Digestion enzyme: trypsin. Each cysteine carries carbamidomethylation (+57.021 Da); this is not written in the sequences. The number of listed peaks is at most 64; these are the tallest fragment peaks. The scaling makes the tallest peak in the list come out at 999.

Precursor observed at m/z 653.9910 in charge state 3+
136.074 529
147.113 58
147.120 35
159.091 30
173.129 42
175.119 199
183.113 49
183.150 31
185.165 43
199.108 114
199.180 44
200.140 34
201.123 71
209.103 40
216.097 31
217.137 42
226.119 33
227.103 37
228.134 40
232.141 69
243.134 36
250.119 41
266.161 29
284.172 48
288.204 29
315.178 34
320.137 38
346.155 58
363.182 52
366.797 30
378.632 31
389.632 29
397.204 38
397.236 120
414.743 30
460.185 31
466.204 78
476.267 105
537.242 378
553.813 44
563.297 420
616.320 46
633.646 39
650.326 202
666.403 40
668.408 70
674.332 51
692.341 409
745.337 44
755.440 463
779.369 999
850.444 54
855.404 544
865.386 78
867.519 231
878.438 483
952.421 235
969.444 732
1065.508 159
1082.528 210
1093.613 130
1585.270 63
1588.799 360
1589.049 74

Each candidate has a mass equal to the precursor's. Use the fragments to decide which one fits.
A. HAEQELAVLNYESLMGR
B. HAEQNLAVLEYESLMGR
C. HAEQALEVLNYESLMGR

C, HAEQALEVLNYESLMGR.

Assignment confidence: 99%
Fragment annotation: 779.369 b7; 969.444 y8; 855.404 y7; 136.074 immonium Y; 878.438 b8; 563.297 y5; 692.341 y6; 537.242 b5; 952.421 y8-17; 1082.528 y9; 650.326 b6; 175.119 y1; 1065.508 y9-17; 476.267 y4; 466.204 b4; 201.123 int. SL; 232.141 y2; 346.155 y3-17; 850.444 a8; 363.182 y3; 674.332 y6-18; 183.113 int. SL-18; 173.129 int. SL-28; 209.103 b2; 228.134 int. LN; 320.137 b3-18; 243.134 int. LE; 200.140 int. LN-28